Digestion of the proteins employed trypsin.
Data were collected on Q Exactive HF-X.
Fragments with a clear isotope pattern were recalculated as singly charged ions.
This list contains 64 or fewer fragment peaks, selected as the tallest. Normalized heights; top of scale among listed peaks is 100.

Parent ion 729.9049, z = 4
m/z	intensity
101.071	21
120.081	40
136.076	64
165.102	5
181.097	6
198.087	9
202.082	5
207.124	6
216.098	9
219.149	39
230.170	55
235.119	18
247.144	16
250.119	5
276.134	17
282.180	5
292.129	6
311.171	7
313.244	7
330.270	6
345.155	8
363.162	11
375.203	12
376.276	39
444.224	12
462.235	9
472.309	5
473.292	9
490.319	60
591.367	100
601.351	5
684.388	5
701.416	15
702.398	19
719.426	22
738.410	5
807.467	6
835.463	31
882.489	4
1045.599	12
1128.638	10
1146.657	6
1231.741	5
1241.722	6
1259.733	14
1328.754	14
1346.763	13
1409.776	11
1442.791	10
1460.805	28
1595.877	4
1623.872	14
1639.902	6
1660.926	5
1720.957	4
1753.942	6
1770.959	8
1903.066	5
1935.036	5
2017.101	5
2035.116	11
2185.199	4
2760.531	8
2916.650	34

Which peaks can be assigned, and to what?
y1 376.276, y2 490.319, y3 591.367, y4 719.426, y5 882.489, b2 247.144, b3 375.203, b4 462.235, b10 1409.776, b13 1720.957, b16 2035.116, y2-H2O 472.309, y2-NH3 473.292, y4-H2O 701.416, y4-NH3 702.398, b4-H2O 444.224, b15-H2O 1903.066, b16-H2O 2017.101, a2 219.149, internal-QS-H2O 198.087, internal-SN 202.082, internal-PH-CO 207.124, internal-QS 216.098, internal-PH 235.119, internal-FQ 276.134, internal-YQ 292.129, internal-ENK[+229.1629] 601.351, internal-HENK[+229.1629] 738.410, internal-PHENK[+229.1629] 835.463, Imm-Q 101.071, Imm-F 120.081, Imm-Y 136.076, cleaved tag 230.170

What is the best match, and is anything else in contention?
1. VFQSLPHENK[+229.1629]PLTLSNYQTNK[+229.1629] (99%)

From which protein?
Cystatin-B (CSTB, P04080), residues 69 to 89.

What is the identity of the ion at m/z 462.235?
Assignment for m/z 462.235: b4, i.e. the first 4 residues (VFQS), charge 1+.